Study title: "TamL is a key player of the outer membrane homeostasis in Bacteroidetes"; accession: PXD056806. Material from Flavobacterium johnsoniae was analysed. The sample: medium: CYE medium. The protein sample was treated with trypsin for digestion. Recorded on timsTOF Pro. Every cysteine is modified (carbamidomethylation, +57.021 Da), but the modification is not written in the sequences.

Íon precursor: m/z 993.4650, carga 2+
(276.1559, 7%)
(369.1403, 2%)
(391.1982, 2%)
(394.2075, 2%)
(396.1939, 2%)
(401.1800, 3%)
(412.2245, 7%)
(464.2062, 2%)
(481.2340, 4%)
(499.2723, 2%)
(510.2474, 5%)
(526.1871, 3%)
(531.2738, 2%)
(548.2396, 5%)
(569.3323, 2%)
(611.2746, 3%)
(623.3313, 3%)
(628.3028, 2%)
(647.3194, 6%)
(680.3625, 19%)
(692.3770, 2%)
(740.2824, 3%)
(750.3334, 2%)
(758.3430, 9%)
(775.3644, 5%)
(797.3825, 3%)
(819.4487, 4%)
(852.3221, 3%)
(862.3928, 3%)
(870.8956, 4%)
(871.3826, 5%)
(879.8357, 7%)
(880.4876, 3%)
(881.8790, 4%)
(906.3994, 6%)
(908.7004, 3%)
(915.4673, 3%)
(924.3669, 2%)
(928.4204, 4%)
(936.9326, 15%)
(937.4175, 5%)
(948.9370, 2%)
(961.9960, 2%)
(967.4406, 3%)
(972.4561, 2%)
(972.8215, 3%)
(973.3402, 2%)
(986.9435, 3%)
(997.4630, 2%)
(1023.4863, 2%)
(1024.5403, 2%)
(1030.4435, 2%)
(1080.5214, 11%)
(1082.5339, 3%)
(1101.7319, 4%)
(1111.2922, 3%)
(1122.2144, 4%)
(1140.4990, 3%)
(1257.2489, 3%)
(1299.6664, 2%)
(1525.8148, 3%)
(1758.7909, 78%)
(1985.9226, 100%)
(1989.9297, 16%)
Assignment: INPSSFEMGDIDGLSFEK 99%
Elemental formula: C87H132N20O31S | Calculated mass: 1984.9088 Da | Intensity explained: 67% | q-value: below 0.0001 | Species: Flavobacterium johnsoniae | Residues whose order the peaks leave open: P3-S4, S5-E7, D10-D12, S15-F16, E17-K18
What each peak is: 276.1559: y2 | 510.2474: y4 | 623.3313: y5 | 680.3625: y6 | 1023.4863: y9 | 1080.5214: y10 | 1758.7909: y16 | 936.9326: y17++ | 412.2245: b4 | 775.3644: b7 | 906.3994: b8 | 870.8956: y16-H2O++ | 871.3826: y16-NH3++ | 928.4204: y17-NH3++ | 394.2075: b4-H2O | 481.2340: b5-H2O | 628.3028: b6-H2O | 758.3430: b7-NH3 | 1985.9226: parent | 548.2396: internal PSSFE